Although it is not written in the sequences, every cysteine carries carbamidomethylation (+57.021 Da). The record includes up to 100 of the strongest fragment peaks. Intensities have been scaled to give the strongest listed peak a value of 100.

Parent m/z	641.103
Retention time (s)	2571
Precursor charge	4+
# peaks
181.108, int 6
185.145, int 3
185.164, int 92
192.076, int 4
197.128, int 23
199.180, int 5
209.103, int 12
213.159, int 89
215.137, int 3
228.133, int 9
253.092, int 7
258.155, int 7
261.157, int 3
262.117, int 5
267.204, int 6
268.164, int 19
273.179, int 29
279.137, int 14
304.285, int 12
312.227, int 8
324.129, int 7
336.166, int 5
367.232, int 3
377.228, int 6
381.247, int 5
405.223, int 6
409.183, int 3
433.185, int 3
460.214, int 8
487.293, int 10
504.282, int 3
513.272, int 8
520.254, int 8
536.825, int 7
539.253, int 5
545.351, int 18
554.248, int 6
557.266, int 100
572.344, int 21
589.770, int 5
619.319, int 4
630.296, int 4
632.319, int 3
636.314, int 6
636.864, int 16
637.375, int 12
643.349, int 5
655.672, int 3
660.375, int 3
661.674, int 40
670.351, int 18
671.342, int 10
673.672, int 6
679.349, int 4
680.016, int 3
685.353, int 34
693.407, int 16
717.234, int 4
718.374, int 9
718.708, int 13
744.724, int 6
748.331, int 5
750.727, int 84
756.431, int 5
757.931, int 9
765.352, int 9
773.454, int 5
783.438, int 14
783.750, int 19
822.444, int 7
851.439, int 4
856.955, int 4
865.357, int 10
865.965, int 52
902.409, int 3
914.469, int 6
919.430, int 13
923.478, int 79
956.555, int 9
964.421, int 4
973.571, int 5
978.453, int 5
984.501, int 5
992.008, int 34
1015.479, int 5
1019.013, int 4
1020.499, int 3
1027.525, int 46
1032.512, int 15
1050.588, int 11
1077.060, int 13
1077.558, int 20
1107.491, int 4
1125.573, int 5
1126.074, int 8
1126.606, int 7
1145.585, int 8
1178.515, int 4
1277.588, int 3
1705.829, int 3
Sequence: VLVPVAHDSEEIEAVSIIDTLRR
ID confidence: 99%
Lower-ranked matches: none
Modifications: none; Chemical formula: C112H189N31O37; Monoisotopic mass: 2560.3861 Da; Matched intensity: 67%; Bonds covered: 17 of 22; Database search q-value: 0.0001; From protein: DJ-1 family protein (TGGT1_214290, A0A125YQ11); Protein positions: 76-98
Fragment assignments: y_4 = 545.351, y_4^2 = 273.179, y_5 = 660.375, y_6 = 773.454, y_8 = 973.571, y_8^2 = 487.293, y_9^2 = 536.825, y_10^2 = 572.344, y_11^2 = 636.864, y_12^2 = 693.407, y_13^2 = 757.931, y_14^2 = 822.444, y_15^2 = 865.965, y_16^2 = 923.478, y_17^2 = 992.008, y_17^3 = 661.674, y_18^2 = 1027.525, y_18^3 = 685.353, y_19^2 = 1077.060, y_19^3 = 718.374, y_20^3 = 750.727, y_21^3 = 783.750, b_2 = 213.159, b_3 = 312.227, y_5-NH3 = 643.349, y_6-NH3 = 756.431, y_8-NH3 = 956.555, y_15-H2O^2 = 856.955, y_16-H2O^2 = 914.469, y_18-NH3^2 = 1019.013, a_2 = 185.164, AH-CO internal = 181.108, VP internal = 197.128, AH internal = 209.103, TL internal = 215.137, HD internal = 253.092, PVA internal = 268.164, AHD internal = 324.129, VPVA internal = 367.232, PVAH internal = 405.223, PVAHD internal = 520.254, y_19^3 13C = 718.708, y_19^2 13C = 1077.558

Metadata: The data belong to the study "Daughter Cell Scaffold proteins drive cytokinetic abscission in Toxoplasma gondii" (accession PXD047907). Taxon: Toxoplasma gondii GT1. Experimental condition: material: tachyzoites. The sample was digested using trypsin. Recorded on Q Exactive.